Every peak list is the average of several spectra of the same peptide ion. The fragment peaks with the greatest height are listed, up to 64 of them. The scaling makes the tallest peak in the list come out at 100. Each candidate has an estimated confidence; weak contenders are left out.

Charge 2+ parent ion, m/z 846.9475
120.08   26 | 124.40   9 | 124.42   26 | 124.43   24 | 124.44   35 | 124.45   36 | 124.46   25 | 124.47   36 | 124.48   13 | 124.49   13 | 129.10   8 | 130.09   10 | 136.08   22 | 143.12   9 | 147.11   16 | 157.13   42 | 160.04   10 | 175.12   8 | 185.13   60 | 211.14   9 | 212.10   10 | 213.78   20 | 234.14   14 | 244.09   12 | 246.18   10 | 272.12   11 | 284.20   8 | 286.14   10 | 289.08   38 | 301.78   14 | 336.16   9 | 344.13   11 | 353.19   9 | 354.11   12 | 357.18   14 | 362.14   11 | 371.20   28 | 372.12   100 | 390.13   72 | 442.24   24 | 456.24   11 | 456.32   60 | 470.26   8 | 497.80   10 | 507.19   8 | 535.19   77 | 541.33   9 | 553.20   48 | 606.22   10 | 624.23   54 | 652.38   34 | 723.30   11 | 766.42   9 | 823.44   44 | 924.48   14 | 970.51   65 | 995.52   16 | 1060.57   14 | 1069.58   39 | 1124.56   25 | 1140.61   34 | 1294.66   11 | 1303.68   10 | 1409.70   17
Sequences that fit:
1. ALVDGIEASM[Oxidation]SFPLVK, 0.99
Mods: oxidation on M10
Matched intensity: 24%
Order not shown by the fragments: A1-L2, S9-F12, P13-L14
Peak assignments:
120.08   26 "imm F" | 124.40   9 "unassigned" | 124.42   26 "unassigned" | 124.43   24 "unassigned" | 124.44   35 "unassigned" | 124.45   36 "unassigned" | 124.46   25 "unassigned" | 124.47   36 "unassigned" | 124.48   13 "unassigned" | 124.49   13 "unassigned" | 129.10   8 "y1-H2O" | 130.09   10 "y1-NH3" | 136.08   22 "unassigned" | 143.12   9 "unassigned" | 147.11   16 "y1" | 157.13   42 "a2" | 160.04   10 "unassigned" | 175.12   8 "unassigned" | 185.13   60 "b2" | 211.14   9 "unassigned" | 212.10   10 "unassigned" | 213.78   20 "unassigned" | 234.14   14 "unassigned" | 244.09   12 "unassigned" | 246.18   10 "y2" | 272.12   11 "int VDG" | 284.20   8 "b3" | 286.14   10 "int DGI" | 289.08   38 "unassigned" | 301.78   14 "unassigned" | 336.16   9 "unassigned" | 344.13   11 "unassigned" | 353.19   9 "unassigned" | 354.11   12 "unassigned" | 357.18   14 "unassigned" | 362.14   11 "unassigned" | 371.20   28 "unassigned" | 372.12   100 "unassigned" | 390.13   72 "unassigned" | 442.24   24 "unassigned" | 456.24   11 "b5" | 456.32   60 "y4" | 470.26   8 "unassigned" | 497.80   10 "unassigned" | 507.19   8 "unassigned" | 535.19   77 "unassigned" | 541.33   9 "unassigned" | 553.20   48 "unassigned" | 606.22   10 "unassigned" | 624.23   54 "unassigned" | 652.38   34 "unassigned" | 723.30   11 "unassigned" | 766.42   9 "unassigned" | 823.44   44 "unassigned" | 924.48   14 "y8" | 970.51   65 "unassigned" | 995.52   16 "y9" | 1060.57   14 "y10-CH4SO" | 1069.58   39 "unassigned" | 1124.56   25 "y10" | 1140.61   34 "unassigned" | 1294.66   11 "y12" | 1303.68   10 "unassigned" | 1409.70   17 "y13"

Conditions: Taxonomy: Escherichia coli. Peptides were fragmented with HCD.